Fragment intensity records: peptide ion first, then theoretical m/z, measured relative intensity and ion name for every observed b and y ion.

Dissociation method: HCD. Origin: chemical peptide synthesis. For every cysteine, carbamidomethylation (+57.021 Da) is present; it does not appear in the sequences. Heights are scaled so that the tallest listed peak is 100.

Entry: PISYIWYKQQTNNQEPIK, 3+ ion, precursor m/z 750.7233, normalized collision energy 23
147.1128 11 y1
211.1441 51 b2
298.1761 23 b3
357.2496 19 y3
461.2395 15 b4
574.3235 15 b5
664.3519 17 y11^2
745.8835 17 y12^2
838.9232 40 y13^2
842.4366 9 y7
895.4652 21 y14^2
943.4843 11 y8
947.4601 6 b15^2
976.9969 17 y15^2
1020.5129 100 y16^2
1071.5430 6 y9
1077.0549 13 y17^2
1199.6014 6 y10

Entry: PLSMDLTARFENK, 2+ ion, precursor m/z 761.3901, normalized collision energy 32
147.1128 14 y1
211.1441 69 b2
261.1557 30 y2
298.1761 58 b3
429.2166 3 b4
489.7720 4 y8^2
537.2667 5 y4
544.2435 30 b5
612.8057 5 y10^2
631.3159 4 b11^2
656.3217 51 y11^2
657.3276 4 b6
688.3373 10 b12^2
693.3679 12 y5
712.8638 25 y12^2
764.4050 27 y6
865.4526 36 y7
978.5367 52 y8
985.5135 5 b9
1093.5636 51 y9
1132.5819 4 b10
1224.6041 33 y10
1261.6245 17 b11
1311.6361 100 y11
1424.7202 18 y12

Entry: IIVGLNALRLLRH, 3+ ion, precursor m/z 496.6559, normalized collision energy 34
156.0768 4 y1
227.1754 13 b2
496.8092 3 y8^2
553.3513 2 y9^2
581.8620 29 y10^2
610.3923 1 b6
631.3962 100 y11^2
687.9382 16 y12^2

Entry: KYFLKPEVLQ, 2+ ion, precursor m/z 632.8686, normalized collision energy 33
147.0764 100 y1
260.1605 45 y2
292.1656 15 b2
359.2289 4 y3
453.7578 3 b7^2
503.2920 8 b8^2
552.3181 23 b4
559.8340 8 b9^2
585.3243 48 y5
680.4130 25 b5
713.4192 18 y6
826.5033 11 y7
906.5084 6 b7
973.5717 27 y8
1005.5768 17 b8
1118.6609 17 b9
1136.6350 14 y9

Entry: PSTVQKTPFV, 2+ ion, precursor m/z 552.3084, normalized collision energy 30
118.0863 30 y1
185.0921 58 b2
265.1547 18 y2
286.1397 36 b3
362.2074 100 y3
385.2082 18 b4
420.2347 18 b8^2
463.2551 30 y4
493.7689 33 b9^2
513.2667 12 b5
591.3501 15 y5
719.4086 52 y6
742.4094 52 b7
818.4771 27 y7
919.5247 33 y8
1006.5568 27 y9

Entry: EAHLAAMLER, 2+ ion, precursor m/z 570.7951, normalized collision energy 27
175.1190 10 y1
201.0870 1 b2
304.1616 3 y2
338.1459 54 b3
417.2456 6 y3
451.2299 20 b4
470.7553 100 y8^2
506.2738 13 y9^2
522.2671 10 b5
548.2861 13 y4
593.3042 4 b6
619.3232 36 y5
690.3604 99 y6
724.3447 3 b7
803.4444 63 y7
837.4287 1 b8
940.5033 5 y8
966.4713 2 b9

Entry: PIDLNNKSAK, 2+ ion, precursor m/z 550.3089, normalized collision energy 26
147.1128 22 y1
211.1441 38 b2
218.1499 7 y2
305.1819 11 y3
326.1711 29 b3
387.7271 2 y7^2
433.2769 2 y4
439.2551 10 b4
445.2405 20 y8^2
477.2562 5 b9^2
501.7826 25 y9^2
547.3198 8 y5
553.2980 3 b5
661.3628 22 y6
667.3409 2 b6
774.4468 22 y7
795.4359 5 b7
882.4680 3 b8
889.4738 100 y8
953.5051 10 b9
1002.5579 14 y9